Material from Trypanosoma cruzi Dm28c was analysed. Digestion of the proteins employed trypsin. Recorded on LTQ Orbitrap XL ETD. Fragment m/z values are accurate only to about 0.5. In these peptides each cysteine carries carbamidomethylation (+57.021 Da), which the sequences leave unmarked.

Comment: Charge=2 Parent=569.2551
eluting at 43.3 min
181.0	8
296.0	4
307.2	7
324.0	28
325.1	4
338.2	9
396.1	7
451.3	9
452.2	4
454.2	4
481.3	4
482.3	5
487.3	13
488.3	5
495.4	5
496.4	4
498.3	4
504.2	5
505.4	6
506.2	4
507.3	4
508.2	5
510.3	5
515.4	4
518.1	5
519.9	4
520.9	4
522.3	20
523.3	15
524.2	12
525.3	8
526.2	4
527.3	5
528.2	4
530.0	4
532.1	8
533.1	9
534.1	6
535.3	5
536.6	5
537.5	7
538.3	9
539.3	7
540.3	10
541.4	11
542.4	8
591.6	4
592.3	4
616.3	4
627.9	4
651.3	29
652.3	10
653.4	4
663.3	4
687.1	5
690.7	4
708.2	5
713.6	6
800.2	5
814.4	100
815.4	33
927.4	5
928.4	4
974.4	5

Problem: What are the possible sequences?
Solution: {"YCYEALYR": 0.99}

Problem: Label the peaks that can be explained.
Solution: 296.0 a2, 324.0 b2, 338.2 y2, 451.3 y3, 487.3 b3, 488.3 b3 13C, 504.2 y4-H2O, 522.3 y4, 616.3 b4, 651.3 y5, 652.3 y5 13C, 687.1 b5, 800.2 b6, 814.4 y6, 815.4 y6 13C, 974.4 y7

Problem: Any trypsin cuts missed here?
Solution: Count: 0.

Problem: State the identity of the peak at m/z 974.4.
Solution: The ion at m/z 974.4 is y7, corresponding to the last 7 residues (CYEALYR), charge 1+.

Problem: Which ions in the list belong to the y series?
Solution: y2, y3, y4, y5, y6 and y7.

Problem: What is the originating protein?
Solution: RNA-binding protein (TCDM_02989, V5BUK3), residues 69 to 76.